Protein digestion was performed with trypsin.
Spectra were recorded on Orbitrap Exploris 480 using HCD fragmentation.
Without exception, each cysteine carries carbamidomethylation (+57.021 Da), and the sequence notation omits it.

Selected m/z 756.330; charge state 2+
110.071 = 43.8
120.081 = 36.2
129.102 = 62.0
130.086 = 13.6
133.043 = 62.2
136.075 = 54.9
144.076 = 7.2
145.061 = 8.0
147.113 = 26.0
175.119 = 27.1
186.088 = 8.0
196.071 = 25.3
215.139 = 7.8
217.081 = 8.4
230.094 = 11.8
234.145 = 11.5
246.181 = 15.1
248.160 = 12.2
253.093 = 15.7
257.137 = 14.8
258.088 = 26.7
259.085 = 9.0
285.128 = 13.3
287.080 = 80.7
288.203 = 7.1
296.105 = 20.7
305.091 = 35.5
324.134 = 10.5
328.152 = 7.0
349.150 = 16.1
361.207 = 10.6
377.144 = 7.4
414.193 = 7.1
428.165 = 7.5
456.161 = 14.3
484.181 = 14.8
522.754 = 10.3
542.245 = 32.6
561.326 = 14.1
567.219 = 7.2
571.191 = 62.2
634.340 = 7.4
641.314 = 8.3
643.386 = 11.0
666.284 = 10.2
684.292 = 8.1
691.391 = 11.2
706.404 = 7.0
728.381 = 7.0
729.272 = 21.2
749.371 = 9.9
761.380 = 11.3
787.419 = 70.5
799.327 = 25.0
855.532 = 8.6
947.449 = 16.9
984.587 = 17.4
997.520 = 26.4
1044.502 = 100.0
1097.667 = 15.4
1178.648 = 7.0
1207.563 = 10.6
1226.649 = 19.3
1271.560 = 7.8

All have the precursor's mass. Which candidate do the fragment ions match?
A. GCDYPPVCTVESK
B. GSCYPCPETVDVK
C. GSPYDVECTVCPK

B, sequence GSCYPCPETVDVK.

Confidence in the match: very high
Identified fragments: y1-H2O 129.102, y1-NH3 130.086, C(cam) immonium 133.043, Y immonium 136.075, b2 145.061, y1 147.113, y2 246.181, b3-H2O 287.080, b3 305.091, int. PET 328.152, y3 361.207, y9++ 522.754, int. PETVD 542.245, y5 561.326, int. PETVDV 641.314, y7 787.419, y8 947.449, y9 1044.502, y10 1207.563